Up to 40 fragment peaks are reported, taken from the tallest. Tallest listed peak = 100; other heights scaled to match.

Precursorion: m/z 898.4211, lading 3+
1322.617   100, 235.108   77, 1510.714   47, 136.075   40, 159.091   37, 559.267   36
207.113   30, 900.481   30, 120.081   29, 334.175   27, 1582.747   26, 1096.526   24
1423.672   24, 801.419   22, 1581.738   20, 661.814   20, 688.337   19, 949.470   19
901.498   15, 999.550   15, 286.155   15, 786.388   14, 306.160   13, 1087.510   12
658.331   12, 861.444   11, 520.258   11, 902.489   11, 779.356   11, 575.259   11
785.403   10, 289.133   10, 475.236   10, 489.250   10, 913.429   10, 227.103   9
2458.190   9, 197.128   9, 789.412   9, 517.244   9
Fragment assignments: 120.08 [imm F] | 136.08 [imm Y] | 159.09 [imm W] | 207.11 [a2] | 227.10 [internal PE] | 235.11 [b2] | 286.16 [internal VW] | 334.18 [b3] | 475.24 [y7(2+)] | 520.26 [b4] | 559.27 [y4] | 658.33 [y5] | 661.81 [y10(2+)] | 786.39 [y6] | 913.43 [y15(2+)] | 949.47 [y7] | 1087.51 [y19(2+)] | 1096.53 [y8] | 1322.62 [y10] | 1423.67 [y11] | 1510.71 [y12] | 1581.74 [y13] | 1582.75 [y13+i]
Plausible peptides:
1. YAVWFGGSMLASTPEFYQVC[Propionamide]HTK, probability 0.70
Neutral mass: 2692.241 Da

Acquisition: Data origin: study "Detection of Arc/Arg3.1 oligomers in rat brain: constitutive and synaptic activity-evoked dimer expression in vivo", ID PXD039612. The sample under study is from Rattus norvegicus. The proteins underwent trypsin digestion. Recorded with HCD fragmentation (instrument: Orbitrap Exploris 480).